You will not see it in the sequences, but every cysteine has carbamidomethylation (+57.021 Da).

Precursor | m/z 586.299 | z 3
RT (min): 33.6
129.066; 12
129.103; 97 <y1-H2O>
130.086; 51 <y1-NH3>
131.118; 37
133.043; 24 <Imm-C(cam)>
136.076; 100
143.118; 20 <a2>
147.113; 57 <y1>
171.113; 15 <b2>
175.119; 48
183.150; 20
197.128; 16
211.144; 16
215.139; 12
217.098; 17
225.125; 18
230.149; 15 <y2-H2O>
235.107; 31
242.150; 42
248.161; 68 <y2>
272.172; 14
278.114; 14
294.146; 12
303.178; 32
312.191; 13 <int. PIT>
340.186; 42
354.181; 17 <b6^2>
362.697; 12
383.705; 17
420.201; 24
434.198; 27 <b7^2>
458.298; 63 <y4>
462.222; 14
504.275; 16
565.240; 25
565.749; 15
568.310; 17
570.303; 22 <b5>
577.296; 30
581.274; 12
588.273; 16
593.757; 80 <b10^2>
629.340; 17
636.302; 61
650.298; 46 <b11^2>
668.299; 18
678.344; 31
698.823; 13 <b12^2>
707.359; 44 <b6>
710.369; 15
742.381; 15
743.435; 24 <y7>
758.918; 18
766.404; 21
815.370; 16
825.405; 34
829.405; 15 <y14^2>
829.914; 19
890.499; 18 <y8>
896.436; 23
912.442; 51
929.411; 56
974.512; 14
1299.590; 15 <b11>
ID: VANREHCFDGIPITK (prob. 99%)
Modifications: only the fixed ones
Chemical formula: C76H121N23O23S
Explained intensity: 40%
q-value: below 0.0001
Protein match: Coronin-2B (CORO2B, Q9UQ03)
Position in protein: 24-38
Measured neutral mass: 1755.875 Da
Order not fixed by the main ion series: N3-E5, D9-G10

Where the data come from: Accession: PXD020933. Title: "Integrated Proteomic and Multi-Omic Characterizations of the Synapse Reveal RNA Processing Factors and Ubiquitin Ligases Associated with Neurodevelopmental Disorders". The study's record names Homo sapiens and Mus musculus. Conditions of this sample: strain: hiPSC-derived induced neurons; material: induced neurons; time: 3 weeks; extract: postsynaptic density fraction. Protease: trypsin. MS instrument: Q Exactive | fragmentation: HCD.